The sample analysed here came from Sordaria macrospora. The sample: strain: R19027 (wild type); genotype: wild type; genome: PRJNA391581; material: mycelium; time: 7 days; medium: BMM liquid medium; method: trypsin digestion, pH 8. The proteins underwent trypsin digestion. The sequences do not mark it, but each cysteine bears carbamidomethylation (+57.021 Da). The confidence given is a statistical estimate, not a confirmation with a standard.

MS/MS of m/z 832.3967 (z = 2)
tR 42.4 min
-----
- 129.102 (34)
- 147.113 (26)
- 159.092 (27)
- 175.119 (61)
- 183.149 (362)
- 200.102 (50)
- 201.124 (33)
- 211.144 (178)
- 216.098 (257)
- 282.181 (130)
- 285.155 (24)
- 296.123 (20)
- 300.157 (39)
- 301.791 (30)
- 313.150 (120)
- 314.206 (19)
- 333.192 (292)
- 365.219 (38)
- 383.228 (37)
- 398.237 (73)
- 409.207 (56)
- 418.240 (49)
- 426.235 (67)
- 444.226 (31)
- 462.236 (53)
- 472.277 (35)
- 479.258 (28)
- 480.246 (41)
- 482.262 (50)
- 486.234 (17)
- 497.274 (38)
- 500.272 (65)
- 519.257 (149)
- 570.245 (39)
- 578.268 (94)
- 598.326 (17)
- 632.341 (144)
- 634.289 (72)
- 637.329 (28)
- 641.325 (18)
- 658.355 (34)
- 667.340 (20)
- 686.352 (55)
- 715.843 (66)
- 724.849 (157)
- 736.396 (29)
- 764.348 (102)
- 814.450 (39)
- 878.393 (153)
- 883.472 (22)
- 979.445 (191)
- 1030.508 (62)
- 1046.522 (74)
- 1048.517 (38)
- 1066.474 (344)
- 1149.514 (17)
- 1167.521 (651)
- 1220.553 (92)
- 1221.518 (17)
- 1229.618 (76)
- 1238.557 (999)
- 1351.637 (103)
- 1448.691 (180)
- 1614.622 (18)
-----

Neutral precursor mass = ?
Evaluating 2 × (m/z − 1.00728) gives 1662.779 Da.

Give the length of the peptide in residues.
The peptide has 15 residues.

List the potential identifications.
TNPIATSTNWCGSVR
How sure: near certain, 99%

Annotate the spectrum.
y1 175.12, y4 418.24, y5 578.27, y6 764.35, y7 878.39, y8 979.45, y9 1066.47, y10 1167.52, y11 1238.56, y12 1351.64, y13 1448.69, y13++ 724.85, b2 216.10, b3 313.15, b4 426.24, b5 497.27, y10-H2O 1149.51, y11-H2O 1220.55, y13-H2O++ 715.84, b3-NH3 296.12, b4-NH3 409.21, b5-H2O 479.26, b5-NH3 480.25, b7-H2O 667.34, a3 285.16, a4 398.24, PI-CO internal 183.15, PI internal 211.14, PIA internal 282.18, PIAT internal 383.23, immonium W 159.09

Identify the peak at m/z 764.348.
Peak m/z 764.348 -> y6: the last 6 residues (WCGSVR), charge 1+.

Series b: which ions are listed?
b2, b3, b4 and b5.

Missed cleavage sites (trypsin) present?
Missed cleavages: none.

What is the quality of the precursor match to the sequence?
Compared with the calculated m/z (832.3965), the error amounts to +0.3 ppm.